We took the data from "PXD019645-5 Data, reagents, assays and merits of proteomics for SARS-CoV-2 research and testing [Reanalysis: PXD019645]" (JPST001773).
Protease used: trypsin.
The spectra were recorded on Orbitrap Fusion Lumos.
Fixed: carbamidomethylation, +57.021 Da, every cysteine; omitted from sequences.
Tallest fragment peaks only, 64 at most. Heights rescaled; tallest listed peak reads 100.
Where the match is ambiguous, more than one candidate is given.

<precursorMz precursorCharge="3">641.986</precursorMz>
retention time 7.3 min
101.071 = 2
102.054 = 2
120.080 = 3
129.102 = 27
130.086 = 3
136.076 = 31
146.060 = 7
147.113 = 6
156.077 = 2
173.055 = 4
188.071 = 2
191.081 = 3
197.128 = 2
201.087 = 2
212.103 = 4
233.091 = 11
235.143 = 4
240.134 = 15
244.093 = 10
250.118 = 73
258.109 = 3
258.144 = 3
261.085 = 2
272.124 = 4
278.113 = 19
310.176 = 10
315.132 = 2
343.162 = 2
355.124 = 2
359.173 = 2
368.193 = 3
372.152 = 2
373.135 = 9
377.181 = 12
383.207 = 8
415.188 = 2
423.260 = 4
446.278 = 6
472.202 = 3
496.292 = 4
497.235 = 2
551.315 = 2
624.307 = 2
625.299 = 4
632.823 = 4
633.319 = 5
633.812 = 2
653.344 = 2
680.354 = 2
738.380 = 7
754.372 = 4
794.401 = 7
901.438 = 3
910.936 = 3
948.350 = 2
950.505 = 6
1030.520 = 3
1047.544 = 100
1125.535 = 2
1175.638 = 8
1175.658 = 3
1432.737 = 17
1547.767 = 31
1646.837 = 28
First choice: NYVDGAEKPGVNEQLYK
Probability: 0.99
Alternative assignments: none close
Calculated mass: 1922.9374 Da
Neutral mass: 1922.936 Da
Order not fixed by the main ion series: N1-Y2, G5-E7, P9-V11
Annotated peaks:
ion	m/z
Q immonium	101.071
E immonium	102.054
y1-H2O	129.102
y1-NH3	130.086
Y immonium	136.076
y1	147.113
int DG	173.055
int AE	201.087
int EK-H2O	240.134
int NE	244.093
a2	250.118
int EQ	258.109
int EK	258.144
b2-NH3	261.085
int VDG	272.124
b2	278.113
y2	310.176
int VNE	343.162
b3-H2O	359.173
int PGVN	368.193
int NEQ	372.152
int DGAE	373.135
b3	377.181
y3	423.260
int PGVNE	497.235
y4	551.315
y5	680.354
y6	794.401
y9-NH3	1030.520
y9	1047.544
y10	1175.638
y13	1432.737
y14	1547.767
y15	1646.837